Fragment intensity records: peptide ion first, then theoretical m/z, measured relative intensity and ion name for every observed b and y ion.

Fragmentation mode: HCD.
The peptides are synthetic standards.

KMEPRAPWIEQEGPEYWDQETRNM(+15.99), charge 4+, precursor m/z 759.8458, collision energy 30
166.053 27 y1
260.143 3 b2
280.096 16 y2
389.185 13 b3
397.677 6 y6++
436.197 21 y3
498.758 4 b8++
499.250 2 b12+++
537.245 56 y4
548.230 8 y8++
555.300 14 b9++
619.821 13 b10++
629.761 4 y9++
666.288 48 y5
683.850 24 b11++
710.003 3 b17+++
748.372 28 b12++
776.882 66 b13++
794.346 41 y6
825.409 8 b14++
889.930 100 b15++
909.373 72 y7
971.462 51 b16++
996.508 3 b8
1064.501 7 b17++
1095.452 23 y8
1109.592 9 b9
1122.015 10 b18++
1238.635 7 b10
1366.694 4 b11

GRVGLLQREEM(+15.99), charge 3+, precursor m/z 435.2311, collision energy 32
166.053 16 y1
214.130 5 b2
242.156 2 b5++
298.698 2 b6++
313.198 2 b3
370.220 24 b4
440.777 11 b8++
483.304 100 b5
505.299 11 b9++
569.820 25 b10++
580.240 15 y4
596.388 16 b6
708.298 24 y5
724.446 2 b7
821.382 4 y6

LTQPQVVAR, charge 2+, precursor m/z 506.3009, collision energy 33
175.119 12 y1
215.139 4 b2
246.156 7 y2
335.206 11 y6++
345.224 8 y3
444.293 8 y4
572.352 8 y5
669.404 100 y6
797.463 11 y7
898.510 3 y8

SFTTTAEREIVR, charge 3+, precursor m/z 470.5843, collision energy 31
175.119 4 y1
235.108 8 b2
336.155 1 b3
336.711 2 y5++
436.751 3 y7++
487.275 10 y8++
537.799 23 y9++
588.323 100 y10++
661.857 3 y11++

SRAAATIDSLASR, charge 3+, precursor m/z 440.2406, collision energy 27
175.119 7 y1
223.640 4 y4++
244.140 1 b2
262.151 13 y2
267.156 2 y5++
279.653 6 b6++
315.178 3 b3
333.188 72 y3
336.195 3 b7++
386.215 5 b4
393.709 3 b8++
437.225 2 b9++
446.272 31 y4
457.252 22 b5
533.304 55 y5
558.299 100 b6
648.331 98 y6
671.383 21 b7
761.415 6 y7
786.410 17 b8
873.442 14 b9

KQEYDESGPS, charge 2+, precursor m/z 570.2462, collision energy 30
203.103 100 y2
257.161 3 b2
260.124 22 y3
347.156 8 y4
386.203 6 b3
549.267 5 b4
591.226 1 y6
664.294 9 b5
754.289 1 y7
793.336 8 b6
880.368 11 b7
937.390 43 b8

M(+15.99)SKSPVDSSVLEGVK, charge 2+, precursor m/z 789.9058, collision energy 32
147.113 16 y1
235.075 24 b2
246.181 3 y2
303.203 21 y3
363.170 21 b3
432.245 13 y4
450.202 45 b4
468.211 4 b9++
517.745 3 b10++
545.329 16 y5
565.309 9 y11++
574.287 2 b11++
608.825 5 y12++
644.398 3 y6
646.323 4 b6
667.319 4 b13++
672.872 17 y13++
716.388 4 y14++
731.430 5 y7
761.350 8 b7
818.462 22 y8
933.489 16 y9
935.414 4 b9
1032.557 3 y10
1034.482 7 b10
1129.610 100 y11
1216.642 55 y12
1276.609 2 b12
1333.630 3 b13
1344.737 4 y13
1431.769 2 y14

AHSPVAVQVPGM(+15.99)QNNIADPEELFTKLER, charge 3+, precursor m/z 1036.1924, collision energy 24
209.103 93 b2
296.135 100 b3
492.257 7 b5
563.294 14 b6
631.343 100 y10++
662.362 21 b7
688.856 7 y11++
724.375 7 y12++
790.421 14 b8
830.417 14 b16++
889.489 64 b9
1101.018 7 b21++
1109.544 86 y19++
1159.078 14 y20++
1223.108 14 y21++
1261.679 50 y10
1272.642 14 y22++
1308.160 14 y23++
1376.706 14 y11
1406.221 93 y25++
1447.743 29 y12
1449.737 64 y26++
1845.891 7 b18

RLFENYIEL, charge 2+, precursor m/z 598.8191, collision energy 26
132.102 18 y1
261.145 15 y2
270.192 1 b2
330.677 3 b5++
374.229 2 y3
412.208 12 b6++
417.261 2 b3
468.751 5 b7++
533.272 2 b8++
546.303 4 b4
660.346 34 b5
823.410 100 b6
936.494 99 b7
1065.536 38 b8